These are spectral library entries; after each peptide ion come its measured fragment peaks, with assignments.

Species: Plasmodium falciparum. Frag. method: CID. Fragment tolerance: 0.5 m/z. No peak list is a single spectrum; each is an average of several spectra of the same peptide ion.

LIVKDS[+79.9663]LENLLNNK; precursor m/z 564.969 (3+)
199.1=40 a2
227.2=54 b2
228.2=14
261.2=15
358.2=29
359.1=11
375.3=72 y3
376.2=11
422.8=10
440.8=26 b8-H3PO4^2
488.3=213 y4
489.5=62
490.4=16
498.1=24 b9-H3PO4^2
520.7=24
546.1=23
547.2=129 b9^2
548.3=25
553.5=51
554.5=137 b10-H3PO4^2 or y9-NH3^2
588.8=14
589.7=27
601.5=31 y5
602.6=13 y5 M+1
603.6=142 b10^2
611.0=45 b11-H3PO4^2
659.7=19
660.4=13
676.5=47
684.8=102 y11^2 or y12-H3PO4^2
685.5=30
708.4=12
715.4=57 y6
716.6=36
717.5=14
725.3=122 b13-H3PO4^2 or y12-H2O^2
726.0=65
734.1=999 y12^2
735.0=63
752.3=14
774.3=16
790.4=19
791.1=11
866.5=11
978.4=27 b8
979.5=18 b8 M+1
Certainty: very strong, 99%